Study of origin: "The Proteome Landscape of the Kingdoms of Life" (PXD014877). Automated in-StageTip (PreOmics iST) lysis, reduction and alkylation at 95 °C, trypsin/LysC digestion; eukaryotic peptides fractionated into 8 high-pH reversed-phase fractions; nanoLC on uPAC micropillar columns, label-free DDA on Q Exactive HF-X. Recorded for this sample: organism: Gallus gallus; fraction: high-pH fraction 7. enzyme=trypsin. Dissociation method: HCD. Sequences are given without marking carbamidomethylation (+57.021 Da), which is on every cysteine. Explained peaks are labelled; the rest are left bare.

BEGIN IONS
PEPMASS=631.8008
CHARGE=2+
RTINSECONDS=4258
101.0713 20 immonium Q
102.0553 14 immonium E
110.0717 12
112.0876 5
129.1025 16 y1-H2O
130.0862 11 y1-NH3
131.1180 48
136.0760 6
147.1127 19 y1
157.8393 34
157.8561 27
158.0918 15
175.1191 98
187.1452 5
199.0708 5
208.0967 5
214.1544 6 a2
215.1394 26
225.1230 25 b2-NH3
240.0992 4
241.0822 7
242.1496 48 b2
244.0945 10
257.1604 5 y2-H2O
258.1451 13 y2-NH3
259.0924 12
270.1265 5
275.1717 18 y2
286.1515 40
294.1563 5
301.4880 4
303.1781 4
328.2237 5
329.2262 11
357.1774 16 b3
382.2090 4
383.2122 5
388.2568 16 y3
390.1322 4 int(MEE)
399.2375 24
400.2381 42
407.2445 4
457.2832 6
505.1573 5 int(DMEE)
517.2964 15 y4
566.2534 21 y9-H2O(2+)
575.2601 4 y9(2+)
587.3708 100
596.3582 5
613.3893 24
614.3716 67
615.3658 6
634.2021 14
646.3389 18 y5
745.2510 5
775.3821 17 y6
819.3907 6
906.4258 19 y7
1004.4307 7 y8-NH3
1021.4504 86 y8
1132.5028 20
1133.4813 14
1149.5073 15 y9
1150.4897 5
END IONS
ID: IQDMEEELQK [high]
Calculated monoisotopic mass: 1261.5860 Da; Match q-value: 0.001; Protein: Transport and Golgi organization protein 1 homolog (MIA3, A0A8V0YZN6); Location: 1654-1663; Species: Gallus gallus; Order not shown by the fragments: none